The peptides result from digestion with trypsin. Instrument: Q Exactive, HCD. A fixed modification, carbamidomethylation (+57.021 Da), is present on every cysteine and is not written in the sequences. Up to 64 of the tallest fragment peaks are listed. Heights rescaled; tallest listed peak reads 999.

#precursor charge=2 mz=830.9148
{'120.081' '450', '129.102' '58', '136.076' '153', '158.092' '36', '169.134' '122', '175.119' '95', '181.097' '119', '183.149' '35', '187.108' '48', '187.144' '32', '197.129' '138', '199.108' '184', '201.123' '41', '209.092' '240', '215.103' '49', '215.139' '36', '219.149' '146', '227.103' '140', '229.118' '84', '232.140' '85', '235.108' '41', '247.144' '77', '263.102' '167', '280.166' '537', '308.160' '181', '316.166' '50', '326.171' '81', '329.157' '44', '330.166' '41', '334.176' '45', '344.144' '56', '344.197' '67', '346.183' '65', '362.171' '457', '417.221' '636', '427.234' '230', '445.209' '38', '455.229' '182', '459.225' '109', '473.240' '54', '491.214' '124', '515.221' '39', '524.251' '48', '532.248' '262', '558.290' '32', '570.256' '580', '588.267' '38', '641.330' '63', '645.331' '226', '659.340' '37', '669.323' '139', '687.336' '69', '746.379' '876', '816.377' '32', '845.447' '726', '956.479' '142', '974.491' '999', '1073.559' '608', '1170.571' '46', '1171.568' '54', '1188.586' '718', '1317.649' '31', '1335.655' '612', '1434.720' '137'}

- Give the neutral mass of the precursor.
  First m/z − 1.00728, then × 2: 1659.815 Da.

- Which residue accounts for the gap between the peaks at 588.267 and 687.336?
  The match is valine (V): gap 99.069, residue mass 99.068.

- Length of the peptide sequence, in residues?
  15 residues in total.

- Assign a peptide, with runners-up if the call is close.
  EPVFDVEVTLDANGR
Estimated probability: 0.99

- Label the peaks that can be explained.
  immonium F = 120.08, y1-NH3 = 158.09, internal PV-CO = 169.13, y1 = 175.12, internal DV-CO = 187.11, internal TL-CO = 187.14, internal PV = 197.13, a2 = 199.11, internal VT = 201.12, b2-H2O = 209.09, internal DV = 215.10, internal TL = 215.14, internal VF-CO = 219.15, b2 = 227.10, internal VE = 229.12, y2 = 232.14, internal FD-CO = 235.11, internal VF = 247.14, internal FD = 263.10, b3-H2O = 308.16, b3 = 326.17, y3-NH3 = 329.16, internal EVT = 330.17, internal DVE = 344.14, internal PVF = 344.20, y3 = 346.18, internal VFD = 362.17, y4 = 417.22, b4-H2O = 455.23, internal PVFD = 459.23, b4 = 473.24, internal FDVE = 491.21, y5-NH3 = 515.22, y5 = 532.25, internal PVFDV = 558.29, b5-H2O = 570.26, b5 = 588.27, y6 = 645.33, a6 = 659.34, b6-H2O = 669.32, b6 = 687.34, y7 = 746.38, b7 = 816.38, y8 = 845.45, y9-H2O = 956.48, y9 = 974.49, y10 = 1073.56, y11-H2O = 1170.57, y11-NH3 = 1171.57, y11 = 1188.59, y12-H2O = 1317.65, y12 = 1335.66, y13 = 1434.72

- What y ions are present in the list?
  y1, y2, y3, y4, y5, y6, y7, y8, y9, y10, y11, y12 and y13.

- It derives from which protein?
  Ribosome hibernation promoting factor (yfiA, B5Y948, Coprothermobacter proteolyticus), residues 55 to 69.